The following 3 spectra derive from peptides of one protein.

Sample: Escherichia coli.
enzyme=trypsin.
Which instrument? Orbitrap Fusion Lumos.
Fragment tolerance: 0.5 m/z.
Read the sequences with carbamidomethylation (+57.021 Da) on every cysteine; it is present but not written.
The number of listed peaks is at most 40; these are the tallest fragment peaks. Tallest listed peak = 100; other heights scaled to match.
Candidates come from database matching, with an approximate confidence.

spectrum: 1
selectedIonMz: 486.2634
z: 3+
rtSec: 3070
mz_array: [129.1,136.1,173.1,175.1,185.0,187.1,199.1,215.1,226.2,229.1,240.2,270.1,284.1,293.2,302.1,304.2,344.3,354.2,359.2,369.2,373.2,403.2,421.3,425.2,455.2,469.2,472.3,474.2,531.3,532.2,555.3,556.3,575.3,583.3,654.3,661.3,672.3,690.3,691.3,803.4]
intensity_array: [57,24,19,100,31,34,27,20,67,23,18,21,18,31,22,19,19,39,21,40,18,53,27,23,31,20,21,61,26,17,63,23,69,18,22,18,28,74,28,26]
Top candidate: KTPQQALDTAVER
Probability correct: 99%
Peaks accounted for:
175.1: y1+
304.2: y2+
403.2: y3+
455.2: b4+
474.2: y4+
575.3: y5+
583.3: b5+
654.3: b6+
672.3: y6-H2O+
690.3: y6+
691.3: y6+ 13C
803.4: y7+

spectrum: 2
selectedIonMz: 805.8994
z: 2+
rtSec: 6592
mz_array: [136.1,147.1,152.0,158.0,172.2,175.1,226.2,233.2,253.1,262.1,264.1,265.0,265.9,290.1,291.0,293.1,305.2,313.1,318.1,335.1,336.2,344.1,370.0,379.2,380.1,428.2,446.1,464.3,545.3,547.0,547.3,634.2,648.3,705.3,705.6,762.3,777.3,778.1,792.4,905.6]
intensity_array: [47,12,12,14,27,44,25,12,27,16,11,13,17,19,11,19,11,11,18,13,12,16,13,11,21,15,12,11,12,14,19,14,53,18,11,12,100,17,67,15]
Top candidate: GNYEQNLSAGIAAFR
Probability correct: 99%
Peaks accounted for:
136.1: imm(Y)
158.0: y1-NH3+
172.2: b2+
175.1: y1+
305.2: y2-NH3+
318.1: b3-NH3+
335.1: b3+
446.1: b4-H2O+
464.3: y4+ or b4+
634.2: y6+
705.3: y7+
777.3: y14++
792.4: y8+
905.6: y9+

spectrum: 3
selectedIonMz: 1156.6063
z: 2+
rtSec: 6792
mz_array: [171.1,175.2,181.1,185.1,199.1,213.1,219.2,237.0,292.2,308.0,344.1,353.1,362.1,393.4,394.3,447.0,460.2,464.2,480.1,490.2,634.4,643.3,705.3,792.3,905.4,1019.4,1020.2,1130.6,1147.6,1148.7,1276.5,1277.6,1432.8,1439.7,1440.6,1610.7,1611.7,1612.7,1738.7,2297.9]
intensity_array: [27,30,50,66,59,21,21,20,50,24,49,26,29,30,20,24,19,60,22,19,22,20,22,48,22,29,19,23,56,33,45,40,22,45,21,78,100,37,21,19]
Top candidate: IVPTYKGNYEQNLSAGIAAFR
Probability correct: 99%
Peaks accounted for:
175.2: y1+
185.1: a2+
213.1: b2+
292.2: b3-H2O+
464.2: y4+
634.4: y6+
705.3: y7+
792.3: y8+
905.4: y9+
1019.4: y10+ or b9-NH3+
1130.6: y11-NH3+
1276.5: y12+
1277.6: y12+ 13C
1439.7: y13+
1440.6: y13+ 13C
1610.7: y15+
1738.7: y16+

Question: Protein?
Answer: sn-glycerol-3-phosphate-binding periplasmic protein UgpB (ugpB, P0AG81).

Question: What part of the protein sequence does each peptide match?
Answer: IVPTYKGNYEQNLSAGIAAFR (57-77), GNYEQNLSAGIAAFR (63-77), KTPQQALDTAVER (412-424).

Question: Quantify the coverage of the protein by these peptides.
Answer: Coverage = 34/438 residues = 8%.